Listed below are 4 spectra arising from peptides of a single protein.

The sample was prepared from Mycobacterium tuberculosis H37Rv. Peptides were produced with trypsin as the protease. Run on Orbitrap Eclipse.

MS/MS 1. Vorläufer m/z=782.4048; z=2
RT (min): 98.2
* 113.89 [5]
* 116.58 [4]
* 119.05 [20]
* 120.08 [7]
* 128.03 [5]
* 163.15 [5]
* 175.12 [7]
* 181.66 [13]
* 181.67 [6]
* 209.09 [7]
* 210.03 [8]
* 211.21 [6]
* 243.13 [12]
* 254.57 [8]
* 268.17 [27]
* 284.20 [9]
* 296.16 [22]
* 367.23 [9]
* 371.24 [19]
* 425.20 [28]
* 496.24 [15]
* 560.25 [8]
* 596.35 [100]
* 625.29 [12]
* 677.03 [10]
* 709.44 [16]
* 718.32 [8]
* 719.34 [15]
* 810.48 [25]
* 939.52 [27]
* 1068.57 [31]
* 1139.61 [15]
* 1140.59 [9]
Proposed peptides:
* [Gln->pyro-Glu]-QAIEAEETLPQPVR (confidence 0.99)
Fragment matches: y1 at 175.12; y3 at 371.24; y5 at 596.35; y6 at 709.44; y7 at 810.48; y8 at 939.52; y9 at 1068.57; y10 at 1139.61; b3 at 296.16; b4 at 425.20; b5 at 496.24; b6 at 625.29; a3 at 268.17; int. IE at 243.13

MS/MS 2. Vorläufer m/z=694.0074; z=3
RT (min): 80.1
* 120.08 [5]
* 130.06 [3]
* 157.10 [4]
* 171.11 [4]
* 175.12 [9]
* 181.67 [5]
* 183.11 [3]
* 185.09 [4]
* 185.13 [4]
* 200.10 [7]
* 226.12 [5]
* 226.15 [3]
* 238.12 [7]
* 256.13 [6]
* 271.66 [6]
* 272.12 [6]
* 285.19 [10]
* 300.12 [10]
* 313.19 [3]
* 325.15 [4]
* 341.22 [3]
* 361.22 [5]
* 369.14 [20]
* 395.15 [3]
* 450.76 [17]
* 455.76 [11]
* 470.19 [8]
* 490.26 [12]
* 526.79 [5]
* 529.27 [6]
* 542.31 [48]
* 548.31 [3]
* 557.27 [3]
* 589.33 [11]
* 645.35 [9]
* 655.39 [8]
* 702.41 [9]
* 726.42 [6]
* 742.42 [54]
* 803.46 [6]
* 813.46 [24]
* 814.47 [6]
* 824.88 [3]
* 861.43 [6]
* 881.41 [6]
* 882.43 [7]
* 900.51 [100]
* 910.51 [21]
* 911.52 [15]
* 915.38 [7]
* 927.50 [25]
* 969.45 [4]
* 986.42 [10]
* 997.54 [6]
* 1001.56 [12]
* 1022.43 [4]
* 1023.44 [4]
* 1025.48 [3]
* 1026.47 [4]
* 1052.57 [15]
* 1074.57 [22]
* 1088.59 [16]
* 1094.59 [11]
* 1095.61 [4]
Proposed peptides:
* LAAGDDAWDAPSPSALPAAQR (confidence 0.99)
Fragment matches: y1 at 175.12; y5 at 542.31; y5++ at 271.66; y6 at 655.39; y7 at 726.42; y8 at 813.46; y9 at 910.51; y9++ at 455.76; y10 at 997.54; y11 at 1094.59; b2 at 185.13; b4 at 313.19; b9 at 915.38; b10 at 986.42; a4 at 285.19; int. AAG at 200.10; int. APS-H2O at 238.12; int. APS at 256.13; int. SPS at 272.12

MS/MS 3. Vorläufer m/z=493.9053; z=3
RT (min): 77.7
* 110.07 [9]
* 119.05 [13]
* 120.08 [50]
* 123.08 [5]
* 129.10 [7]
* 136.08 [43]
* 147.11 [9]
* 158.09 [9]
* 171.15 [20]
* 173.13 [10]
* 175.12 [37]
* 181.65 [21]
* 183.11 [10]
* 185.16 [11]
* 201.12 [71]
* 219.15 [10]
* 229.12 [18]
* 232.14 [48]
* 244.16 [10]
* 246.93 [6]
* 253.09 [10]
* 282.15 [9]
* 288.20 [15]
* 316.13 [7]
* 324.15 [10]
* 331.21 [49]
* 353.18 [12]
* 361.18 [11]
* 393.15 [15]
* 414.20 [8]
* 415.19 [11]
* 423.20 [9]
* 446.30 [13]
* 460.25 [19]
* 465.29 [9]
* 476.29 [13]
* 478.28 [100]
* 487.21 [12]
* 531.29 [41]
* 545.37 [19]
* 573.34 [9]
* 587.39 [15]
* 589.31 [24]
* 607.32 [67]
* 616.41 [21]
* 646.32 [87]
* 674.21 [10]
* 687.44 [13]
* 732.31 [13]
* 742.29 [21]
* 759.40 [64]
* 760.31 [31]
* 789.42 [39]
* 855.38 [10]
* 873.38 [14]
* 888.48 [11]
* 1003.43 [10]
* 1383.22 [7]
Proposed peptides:
* YWHDGTLEFVGR (confidence 0.99)
Fragment matches: y1 at 175.12; y2 at 232.14; y3 at 331.21; y4 at 478.28; y5 at 607.32; b3 at 487.21; b6 at 760.31; b7 at 873.38; y1-NH3 at 158.09; y5-H2O at 589.31; b6-H2O at 742.29; b7-H2O at 855.38; a6 at 732.31; int. HD at 253.09; Imm-H at 110.07; Imm-F at 120.08; Imm-Y at 136.08
Probably co-isolated: DLLDAVADR, 2+, precursor 494.26. Ions: b2 at 229.12; y3 at 361.18; y4 at 460.25; y5 at 531.29; y6 at 646.32; y7 at 759.40

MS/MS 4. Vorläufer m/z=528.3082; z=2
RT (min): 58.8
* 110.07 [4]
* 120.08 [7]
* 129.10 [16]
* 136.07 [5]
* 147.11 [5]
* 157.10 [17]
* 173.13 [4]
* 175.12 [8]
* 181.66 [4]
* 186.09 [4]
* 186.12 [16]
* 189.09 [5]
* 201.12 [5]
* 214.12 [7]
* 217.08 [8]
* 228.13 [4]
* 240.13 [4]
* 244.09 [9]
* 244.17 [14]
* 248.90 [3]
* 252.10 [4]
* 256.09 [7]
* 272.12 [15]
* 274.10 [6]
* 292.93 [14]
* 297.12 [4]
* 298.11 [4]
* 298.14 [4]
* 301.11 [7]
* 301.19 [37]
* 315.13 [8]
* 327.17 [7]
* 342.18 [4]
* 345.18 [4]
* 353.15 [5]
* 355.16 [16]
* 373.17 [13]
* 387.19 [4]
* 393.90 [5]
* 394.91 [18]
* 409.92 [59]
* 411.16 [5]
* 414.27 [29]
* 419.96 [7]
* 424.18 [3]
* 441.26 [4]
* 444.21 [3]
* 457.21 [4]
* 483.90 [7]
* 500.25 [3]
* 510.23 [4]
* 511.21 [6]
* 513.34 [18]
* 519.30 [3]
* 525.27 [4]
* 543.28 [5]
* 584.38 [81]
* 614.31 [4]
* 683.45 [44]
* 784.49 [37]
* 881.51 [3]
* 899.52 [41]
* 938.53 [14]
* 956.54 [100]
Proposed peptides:
* VGDTVAVLGPK (confidence 0.99)
Fragment matches: y1 at 147.11; y2 at 244.17; y3 at 301.19; y4 at 414.27; y5 at 513.34; y6 at 584.38; y7 at 683.45; y8 at 784.49; y9 at 899.52; y10 at 956.54; b2 at 157.10; b3 at 272.12; b4 at 373.17; b6 at 543.28; y9-H2O at 881.51; y9-H2O++ at 441.26; y10-H2O at 938.53; b4-H2O at 355.16; b6-H2O at 525.27; a2 at 129.10; a4 at 345.18; parent-H2O++ at 519.30; int. TV-CO at 173.13; int. DT-CO at 189.09; int. TV at 201.12; int. DT at 217.08; int. GDT-H2O at 256.09; int. GDT at 274.10; int. DTVA at 387.19

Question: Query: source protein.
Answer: Phenyloxazoline synthase MbtB (mbtB, P9WQ63).

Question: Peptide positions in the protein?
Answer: QAIEAEETLPQPVR (267-280), LAAGDDAWDAPSPSALPAAQR (516-536), VGDTVAVLGPK (601-611), YWHDGTLEFVGR (932-943).

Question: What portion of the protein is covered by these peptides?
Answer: Coverage: 58 of 1414 residues, 4%.